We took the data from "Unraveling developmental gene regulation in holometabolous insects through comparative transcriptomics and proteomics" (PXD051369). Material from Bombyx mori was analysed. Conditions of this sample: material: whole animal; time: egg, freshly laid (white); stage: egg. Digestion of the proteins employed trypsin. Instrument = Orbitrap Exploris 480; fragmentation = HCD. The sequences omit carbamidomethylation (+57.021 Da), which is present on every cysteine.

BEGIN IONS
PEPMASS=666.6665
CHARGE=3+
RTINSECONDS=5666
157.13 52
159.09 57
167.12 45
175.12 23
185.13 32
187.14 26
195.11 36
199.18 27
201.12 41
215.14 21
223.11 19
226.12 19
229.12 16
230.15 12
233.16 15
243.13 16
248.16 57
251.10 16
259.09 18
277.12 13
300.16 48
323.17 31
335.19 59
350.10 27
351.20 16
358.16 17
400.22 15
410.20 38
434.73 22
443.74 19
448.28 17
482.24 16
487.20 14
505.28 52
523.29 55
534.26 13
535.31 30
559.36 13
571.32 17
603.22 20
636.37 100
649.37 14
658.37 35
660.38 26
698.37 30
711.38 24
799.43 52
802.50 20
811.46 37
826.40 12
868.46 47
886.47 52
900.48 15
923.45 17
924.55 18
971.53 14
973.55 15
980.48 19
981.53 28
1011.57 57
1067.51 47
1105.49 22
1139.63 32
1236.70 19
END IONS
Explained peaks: 157.13 a2, 167.12 b2-H2O, 185.13 b2, 300.16 b3, 534.26 y10(2+), 711.38 y6, 826.40 y7, 923.45 y8, 980.48 y9, 1067.51 y10
Sequences that fit: {"LADLEEFISGPN(+0.98)HADIQK": "very likely"}
Modifications: deamidation on N12 | Error: +1.7 ppm | Bond coverage: 7 of 17 | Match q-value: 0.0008 | Taxon: Bombyx mori | Residues whose order the peaks leave open: L1-A2, L4-I8, H13-K18